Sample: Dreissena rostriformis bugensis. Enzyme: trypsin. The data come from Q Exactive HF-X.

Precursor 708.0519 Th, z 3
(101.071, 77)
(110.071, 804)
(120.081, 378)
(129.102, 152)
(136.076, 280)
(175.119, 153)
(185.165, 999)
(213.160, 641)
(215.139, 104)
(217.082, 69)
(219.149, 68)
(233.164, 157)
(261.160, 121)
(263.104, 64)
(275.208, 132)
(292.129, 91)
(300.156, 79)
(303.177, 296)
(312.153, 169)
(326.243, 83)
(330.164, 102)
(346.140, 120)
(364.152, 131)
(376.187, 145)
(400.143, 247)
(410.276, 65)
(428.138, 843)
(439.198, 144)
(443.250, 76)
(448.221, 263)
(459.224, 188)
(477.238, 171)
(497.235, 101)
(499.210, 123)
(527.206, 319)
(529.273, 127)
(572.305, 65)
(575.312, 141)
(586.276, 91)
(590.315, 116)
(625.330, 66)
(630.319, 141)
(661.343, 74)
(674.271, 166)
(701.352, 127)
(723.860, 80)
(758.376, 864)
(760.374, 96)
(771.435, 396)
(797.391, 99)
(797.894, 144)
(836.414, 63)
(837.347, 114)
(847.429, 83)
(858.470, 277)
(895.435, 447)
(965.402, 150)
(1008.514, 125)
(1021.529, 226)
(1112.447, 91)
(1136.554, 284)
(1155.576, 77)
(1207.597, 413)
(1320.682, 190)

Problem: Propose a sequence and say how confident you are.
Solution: IVLFDTLLADYSPVNADKK (0.99)

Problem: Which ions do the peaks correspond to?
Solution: immonium F 120.081, y1-H2O 129.102, immonium Y 136.076, a2 185.165, b2 213.160, y2 275.208, int LAD 300.156, int DTL-H2O 312.153, b3 326.243, int DTL 330.164, int FDT-H2O 346.140, int FDT 364.152, int LFD 376.187, int DTLL 443.250, int PVNAD 497.235, y5 575.312, int PVNADK 625.330, y7 771.435, y8 858.470, y9 1021.529, y10 1136.554, y11 1207.597, y12 1320.682